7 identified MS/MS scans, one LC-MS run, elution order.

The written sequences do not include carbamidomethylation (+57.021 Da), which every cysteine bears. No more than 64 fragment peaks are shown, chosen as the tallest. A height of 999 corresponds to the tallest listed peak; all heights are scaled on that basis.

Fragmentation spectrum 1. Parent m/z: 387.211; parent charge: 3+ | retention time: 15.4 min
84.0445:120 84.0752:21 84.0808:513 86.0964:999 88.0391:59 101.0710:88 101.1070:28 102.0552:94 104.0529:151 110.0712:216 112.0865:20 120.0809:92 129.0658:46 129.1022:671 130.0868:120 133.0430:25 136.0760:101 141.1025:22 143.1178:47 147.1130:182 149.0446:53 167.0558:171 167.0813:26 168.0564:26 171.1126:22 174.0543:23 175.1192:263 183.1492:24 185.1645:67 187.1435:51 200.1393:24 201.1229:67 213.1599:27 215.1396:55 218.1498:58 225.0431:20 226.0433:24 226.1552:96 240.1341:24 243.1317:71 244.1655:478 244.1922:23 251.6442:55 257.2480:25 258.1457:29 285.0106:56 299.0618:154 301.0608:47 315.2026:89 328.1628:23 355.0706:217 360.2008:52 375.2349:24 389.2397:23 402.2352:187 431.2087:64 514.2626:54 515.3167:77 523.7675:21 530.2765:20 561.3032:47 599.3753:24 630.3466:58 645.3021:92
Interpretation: MKGNVDISAPK, probability 0.99
Modifications: none; Protein match: Neuroblast differentiation-associated protein AHNAK (AHNAK, Q09666); Species: Homo sapiens
Ions assigned: imm K-NH3 = 84.08; imm L/I = 86.10; imm D = 88.04; imm K = 101.11; imm M = 104.05; y(1)-H2O+ = 129.10; y(1)-NH3+ = 130.09; y(1)+ = 147.11; y(2)-H2O+ = 226.16; y(2)+ = 244.17; y(3)+ = 315.20; y(4)+ = 402.24; b(4)+ = 431.21; y(5)+ = 515.32; b(5)+ = 530.28; y(6)+ = 630.35; b(6)+ = 645.30

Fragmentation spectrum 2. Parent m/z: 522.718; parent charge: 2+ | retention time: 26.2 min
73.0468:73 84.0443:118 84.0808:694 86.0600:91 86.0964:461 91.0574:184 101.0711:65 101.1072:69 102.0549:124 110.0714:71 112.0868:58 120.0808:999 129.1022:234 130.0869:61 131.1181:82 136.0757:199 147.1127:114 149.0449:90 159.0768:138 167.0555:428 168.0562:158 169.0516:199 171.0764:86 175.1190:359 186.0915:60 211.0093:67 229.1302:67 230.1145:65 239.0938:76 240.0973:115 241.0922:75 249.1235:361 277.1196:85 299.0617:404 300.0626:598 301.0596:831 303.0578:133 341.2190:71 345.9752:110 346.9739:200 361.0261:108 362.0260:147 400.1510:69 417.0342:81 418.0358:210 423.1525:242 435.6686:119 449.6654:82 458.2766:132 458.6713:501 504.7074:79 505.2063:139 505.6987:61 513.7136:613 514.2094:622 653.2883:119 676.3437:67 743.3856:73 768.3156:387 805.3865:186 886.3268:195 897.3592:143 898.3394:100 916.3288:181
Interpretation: FEDESFDR, probability 0.98
Modifications: none; Protein match: MAM domain-containing protein 2 (MAMDC2, Q7Z304); Species: Homo sapiens
Ions assigned: imm E-H2O = 84.04; imm E = 102.05; imm R-NH3 = 112.09; imm F = 120.08; y(1)+ = 175.12; a(2)+ = 249.12; b(2)+ = 277.12; precursor-H2O++ = 513.71; precursor-NH3++ = 514.21; y(5)+ = 653.29; y(6)+ = 768.32; y(7)+ = 897.36

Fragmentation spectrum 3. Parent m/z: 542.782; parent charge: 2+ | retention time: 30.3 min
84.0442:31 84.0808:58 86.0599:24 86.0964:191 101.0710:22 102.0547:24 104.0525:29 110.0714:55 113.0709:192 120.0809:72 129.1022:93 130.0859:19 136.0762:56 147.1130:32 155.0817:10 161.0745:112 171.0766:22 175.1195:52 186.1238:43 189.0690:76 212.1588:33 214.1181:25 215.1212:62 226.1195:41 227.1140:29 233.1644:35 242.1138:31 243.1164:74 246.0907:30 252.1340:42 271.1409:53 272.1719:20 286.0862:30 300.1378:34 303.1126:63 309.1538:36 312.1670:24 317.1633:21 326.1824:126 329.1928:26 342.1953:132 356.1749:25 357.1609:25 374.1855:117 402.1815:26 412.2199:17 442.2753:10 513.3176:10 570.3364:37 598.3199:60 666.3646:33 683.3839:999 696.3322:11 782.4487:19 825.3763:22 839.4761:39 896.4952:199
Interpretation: GMGGVP[Oxidation]GALGPR, probability 0.99
Modifications: oxidation on P6; Protein match: Collagen alpha-1(VIII) chain (COL8A1, P27658); Species: Homo sapiens
Ions assigned: imm L/I = 86.10; imm M = 104.05; int GP = 155.08; a(2)+ = 161.07; int P[Oxidation]G = 171.08; y(1)+ = 175.12; b(2)+ = 189.07; int GGV = 214.12; int P[Oxidation]GA = 242.11; b(3)+ = 246.09; y(2)+ = 272.17; b(4)+ = 303.11; y(3)-NH3+ = 312.17; y(3)+ = 329.19; y(7)++ = 342.20; a(5)+ = 374.19; b(5)+ = 402.18; int P[Oxidation]GALG = 412.22; y(4)+ = 442.28; y(5)+ = 513.32; y(6)+ = 570.34; y(7)-NH3+ = 666.36; y(7)+ = 683.38; y(8)+ = 782.45; y(9)+ = 839.48; y(10)+ = 896.50

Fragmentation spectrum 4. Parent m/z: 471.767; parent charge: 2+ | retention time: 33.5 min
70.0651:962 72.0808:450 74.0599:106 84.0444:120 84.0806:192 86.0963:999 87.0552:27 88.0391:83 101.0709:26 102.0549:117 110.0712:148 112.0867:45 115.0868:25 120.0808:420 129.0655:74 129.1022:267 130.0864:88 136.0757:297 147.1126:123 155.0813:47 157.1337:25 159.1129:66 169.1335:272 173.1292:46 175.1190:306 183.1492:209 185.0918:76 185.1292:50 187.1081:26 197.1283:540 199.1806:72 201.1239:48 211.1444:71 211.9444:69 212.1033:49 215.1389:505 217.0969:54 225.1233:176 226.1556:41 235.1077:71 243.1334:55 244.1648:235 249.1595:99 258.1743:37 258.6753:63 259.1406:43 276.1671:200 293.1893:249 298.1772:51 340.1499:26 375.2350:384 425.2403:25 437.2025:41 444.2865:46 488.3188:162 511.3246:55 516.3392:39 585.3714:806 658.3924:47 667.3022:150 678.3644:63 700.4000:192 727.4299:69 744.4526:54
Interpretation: EIDPIVTR, probability 0.99
Modifications: none
Ions assigned: imm P = 70.07; imm V = 72.08; imm T = 74.06; imm E-H2O = 84.04; imm L/I = 86.10; imm D = 88.04; a(1)+ = 102.05; imm R-NH3 = 112.09; int VT-CO = 173.13; y(1)+ = 175.12; int PI-CO = 183.15; int VT = 201.12; int PI = 211.14; a(2)+ = 215.14; b(2)-H2O+ = 225.12; b(2)+ = 243.13; y(2)-NH3+ = 259.14; y(2)+ = 276.17; y(5)++ = 293.19; b(3)-H2O+ = 340.15; y(3)+ = 375.24; int DPIV = 425.24; b(4)-H2O+ = 437.20; y(4)+ = 488.32; y(5)+ = 585.37; y(6)+ = 700.40

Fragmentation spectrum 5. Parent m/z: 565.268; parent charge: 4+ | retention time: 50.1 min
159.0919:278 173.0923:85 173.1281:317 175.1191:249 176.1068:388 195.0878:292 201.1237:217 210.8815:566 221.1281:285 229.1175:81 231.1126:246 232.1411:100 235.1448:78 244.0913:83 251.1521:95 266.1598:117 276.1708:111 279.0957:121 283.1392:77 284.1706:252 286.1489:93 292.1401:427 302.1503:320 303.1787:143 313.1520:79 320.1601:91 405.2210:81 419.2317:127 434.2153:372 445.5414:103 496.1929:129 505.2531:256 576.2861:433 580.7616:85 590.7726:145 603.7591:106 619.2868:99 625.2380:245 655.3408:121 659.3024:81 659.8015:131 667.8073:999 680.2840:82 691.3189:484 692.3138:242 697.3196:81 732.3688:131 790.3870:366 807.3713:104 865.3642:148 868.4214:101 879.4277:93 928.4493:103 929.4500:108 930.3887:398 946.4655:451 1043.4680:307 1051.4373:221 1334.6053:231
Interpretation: FTAVYDAGVPGHLCDGQWHK, probability 0.99
Modifications: only the fixed ones; Protein match: Laminin subunit alpha-2 (LAMA2, P24043); Species: Homo sapiens
Ions assigned: imm W = 159.09; a(2)+ = 221.13; b(2)-H2O+ = 231.11; int DAG = 244.09; y(2)-H2O+ = 266.16; y(2)+ = 284.17; int PGH = 292.14; b(3)-H2O+ = 302.15; b(3)+ = 320.16; b(4)+ = 419.23; y(11)+++ = 445.54; y(9)++ = 590.77; y(10)++ = 619.29; y(5)+ = 655.34; y(11)-NH3++ = 659.30; y(11)++ = 667.81; int PGHLCD = 680.28; b(6)+ = 697.32; b(8)-H2O+ = 807.37; y(7)+ = 930.39; y(8)+ = 1043.47; y(11)+ = 1334.61

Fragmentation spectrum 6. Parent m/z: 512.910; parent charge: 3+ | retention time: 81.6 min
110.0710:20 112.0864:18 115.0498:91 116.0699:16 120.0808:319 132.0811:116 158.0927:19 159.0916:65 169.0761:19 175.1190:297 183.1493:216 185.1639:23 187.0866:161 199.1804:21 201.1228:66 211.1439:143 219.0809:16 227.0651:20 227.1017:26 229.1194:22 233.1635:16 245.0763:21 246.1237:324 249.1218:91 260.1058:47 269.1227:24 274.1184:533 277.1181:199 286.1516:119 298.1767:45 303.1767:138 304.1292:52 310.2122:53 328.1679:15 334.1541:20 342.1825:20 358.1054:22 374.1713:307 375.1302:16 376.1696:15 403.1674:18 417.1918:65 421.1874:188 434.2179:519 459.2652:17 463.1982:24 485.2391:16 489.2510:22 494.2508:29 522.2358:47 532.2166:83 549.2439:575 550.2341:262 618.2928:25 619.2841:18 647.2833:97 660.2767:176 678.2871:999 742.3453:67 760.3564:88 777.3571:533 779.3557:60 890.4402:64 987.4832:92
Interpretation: SWFEPLVEDMQR, probability 0.99
Modifications: none; Protein match: Apolipoprotein E (APOE, P02649); Species: Homo sapiens
Ions assigned: imm R-NH3 = 112.09; imm F = 120.08; y(1)-NH3+ = 158.09; imm W = 159.09; y(1)+ = 175.12; int PL-CO = 183.15; int VE-CO = 201.12; int PL = 211.14; int ED-H2O = 227.07; int EP = 227.10; int VE = 229.12; int ED = 245.08; a(2)+ = 246.12; int FE-CO = 249.12; int MQ = 260.11; b(2)+ = 274.12; int FE = 277.12; y(2)-NH3+ = 286.15; y(2)+ = 303.18; int PLV = 310.21; int WF = 334.15; int FEP = 374.17; int DMQ = 375.13; y(3)-NH3+ = 417.19; b(3)+ = 421.19; y(3)+ = 434.22; int WFE = 463.20; y(8)-H2O++ = 485.24; y(8)++ = 494.25; a(4)+ = 522.24; b(4)-H2O+ = 532.22; y(4)+ = 549.24; b(4)+ = 550.23; a(5)+ = 619.28; b(5)+ = 647.28; y(5)-H2O+ = 660.28; y(5)+ = 678.29; y(6)+ = 777.36; y(7)+ = 890.44; y(8)+ = 987.48

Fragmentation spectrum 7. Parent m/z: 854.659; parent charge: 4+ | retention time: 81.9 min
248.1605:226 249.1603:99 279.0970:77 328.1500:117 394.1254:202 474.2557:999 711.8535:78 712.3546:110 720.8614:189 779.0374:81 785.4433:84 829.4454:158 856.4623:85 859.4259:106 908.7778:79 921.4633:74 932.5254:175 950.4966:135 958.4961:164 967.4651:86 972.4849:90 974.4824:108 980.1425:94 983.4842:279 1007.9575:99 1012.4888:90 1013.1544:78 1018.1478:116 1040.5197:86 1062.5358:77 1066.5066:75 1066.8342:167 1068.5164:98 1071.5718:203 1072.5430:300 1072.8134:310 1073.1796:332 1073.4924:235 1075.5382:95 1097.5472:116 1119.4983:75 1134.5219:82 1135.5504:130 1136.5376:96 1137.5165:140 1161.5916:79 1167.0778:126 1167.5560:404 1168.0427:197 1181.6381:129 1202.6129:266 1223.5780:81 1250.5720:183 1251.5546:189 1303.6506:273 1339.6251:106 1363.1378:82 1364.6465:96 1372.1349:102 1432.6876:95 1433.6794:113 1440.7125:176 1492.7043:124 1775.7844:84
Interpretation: SLYDDVDTGEKNLPEDAIHTMIENLQPETK, probability 0.90
Modifications: none; Protein match: Collagen alpha-1(XII) chain (COL12A1, Q99715); Species: Homo sapiens
Ions assigned: y(2)+ = 248.16; int PET = 328.15; int YDD = 394.13; y(4)+ = 474.26; y(12)-H2O++ = 711.85; y(12)-NH3++ = 712.35; y(12)++ = 720.86; y(7)+ = 829.45; y(8)+ = 958.50; y(17)-H2O++ = 974.48; y(17)++ = 983.48; y(27)+++ = 1018.15; y(9)+ = 1071.57; y(10)+ = 1202.61; y(11)+ = 1303.65; b(13)-H2O+ = 1432.69; b(13)-H2O+ isotope = 1433.68; y(12)+ = 1440.71

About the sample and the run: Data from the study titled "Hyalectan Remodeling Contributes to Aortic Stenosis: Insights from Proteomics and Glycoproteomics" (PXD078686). The material is from Homo sapiens. The sample: material: aortic valve leaflet; extract: 4 M guanidine hydrochloride extract (core matrisome), deglycosylated. The protease used was trypsin. Instrument: Q Exactive HF (fragmentation by HCD).